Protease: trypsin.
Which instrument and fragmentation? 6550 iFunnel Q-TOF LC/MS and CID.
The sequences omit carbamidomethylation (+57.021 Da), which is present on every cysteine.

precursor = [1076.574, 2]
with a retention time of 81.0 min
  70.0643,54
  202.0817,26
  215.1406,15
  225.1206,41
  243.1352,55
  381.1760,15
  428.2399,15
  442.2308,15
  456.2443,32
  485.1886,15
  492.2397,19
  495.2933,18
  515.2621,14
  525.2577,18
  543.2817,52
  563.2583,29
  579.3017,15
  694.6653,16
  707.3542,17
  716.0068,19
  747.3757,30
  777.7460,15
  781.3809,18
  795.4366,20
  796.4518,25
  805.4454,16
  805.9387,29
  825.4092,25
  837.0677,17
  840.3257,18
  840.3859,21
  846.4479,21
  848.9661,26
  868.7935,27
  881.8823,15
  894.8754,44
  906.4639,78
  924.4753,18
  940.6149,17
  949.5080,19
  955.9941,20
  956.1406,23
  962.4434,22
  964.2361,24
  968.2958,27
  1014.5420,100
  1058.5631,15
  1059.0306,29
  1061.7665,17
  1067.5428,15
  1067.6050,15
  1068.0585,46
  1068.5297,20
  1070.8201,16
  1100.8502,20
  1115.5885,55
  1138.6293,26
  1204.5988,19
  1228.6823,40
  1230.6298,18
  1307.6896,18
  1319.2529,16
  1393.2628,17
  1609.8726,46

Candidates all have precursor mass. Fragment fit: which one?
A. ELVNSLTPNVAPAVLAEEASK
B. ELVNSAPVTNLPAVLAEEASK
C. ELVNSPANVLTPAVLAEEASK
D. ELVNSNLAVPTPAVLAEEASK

Answer: C
b and y ions that find a matching peak: 11 for A, 11 for B, 15 for C and 12 for D.

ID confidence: secure
Peak annotations: imm P 70.06 | int(NS) 202.08 | a2 215.14 | b2-H2O 225.12 | b2 243.14 | b4 456.24 | int(PANVL) 495.29 | b5-H2O 525.26 | b5 543.28 | y5 563.26 | y7 747.38 | y16-H2O 2+ 796.45 | y16 2+ 805.45 | b8 825.41 | y8 846.45 | y17 2+ 848.97 | b9-H2O 906.46 | b9 924.48 | y10 1014.54 | prec-NH3 2+ 1068.06 | y11 1115.59 | b11 1138.63 | y12 1228.68 | y16 1609.87